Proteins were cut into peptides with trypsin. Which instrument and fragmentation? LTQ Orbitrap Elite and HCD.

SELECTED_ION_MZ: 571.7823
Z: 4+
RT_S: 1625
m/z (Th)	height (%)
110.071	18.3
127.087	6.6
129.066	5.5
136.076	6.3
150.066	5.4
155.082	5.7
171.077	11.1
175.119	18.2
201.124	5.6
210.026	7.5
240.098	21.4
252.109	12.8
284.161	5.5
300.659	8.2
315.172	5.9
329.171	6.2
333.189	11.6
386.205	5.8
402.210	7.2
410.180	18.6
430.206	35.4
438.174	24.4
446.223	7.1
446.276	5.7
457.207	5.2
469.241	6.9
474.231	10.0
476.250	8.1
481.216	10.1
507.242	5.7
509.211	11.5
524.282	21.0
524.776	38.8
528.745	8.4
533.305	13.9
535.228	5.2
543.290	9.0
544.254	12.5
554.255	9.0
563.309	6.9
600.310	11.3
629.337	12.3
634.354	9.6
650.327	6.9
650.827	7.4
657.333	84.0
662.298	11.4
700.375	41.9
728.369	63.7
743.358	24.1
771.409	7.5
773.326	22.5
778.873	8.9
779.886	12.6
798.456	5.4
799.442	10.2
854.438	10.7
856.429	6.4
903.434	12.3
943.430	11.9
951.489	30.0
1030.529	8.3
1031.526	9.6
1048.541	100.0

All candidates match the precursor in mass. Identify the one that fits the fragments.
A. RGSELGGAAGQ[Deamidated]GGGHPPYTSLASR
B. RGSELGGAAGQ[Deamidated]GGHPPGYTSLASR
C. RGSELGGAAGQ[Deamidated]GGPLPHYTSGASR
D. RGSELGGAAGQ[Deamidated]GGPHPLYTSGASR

RGSELGGAAGQ[Deamidated]GGHPPGYTSLASR, candidate B. For the b and y ions, the match counts are 16 for A, 21 for B, 13 for C and 16 for D.

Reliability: very strong, 98%
Ions assigned:
* 1048.541 = y10
* 657.333 = b7
* 728.369 = b8
* 700.375 = a8
* 524.776 = y10^2+
* 430.206 = b4
* 951.489 = y9
* 743.358 = y15^2+
* 110.071 = imm. H
* 175.119 = y1
* 533.305 = y5
* 252.109 = internal-GGH
* 629.337 = a7
* 333.189 = y3
* 600.310 = b6
* 854.438 = y8
* 634.354 = y6
* 1031.526 = y10-NH3
* 543.290 = b5
* 778.873 = y16^2+
* 1030.529 = y10-H2O
* 300.659 = b6^2+
* 476.250 = y9^2+
* 650.827 = y13^2+ M+1
* 402.210 = a4
* 650.327 = y13^2+
* 127.087 = internal-PG-CO
* 856.429 = b10
* 136.076 = imm. Y
* 329.171 = b7^2+
* 155.082 = internal-PG
* 446.276 = y4
* 201.124 = internal-SL
* 129.066 = internal-GA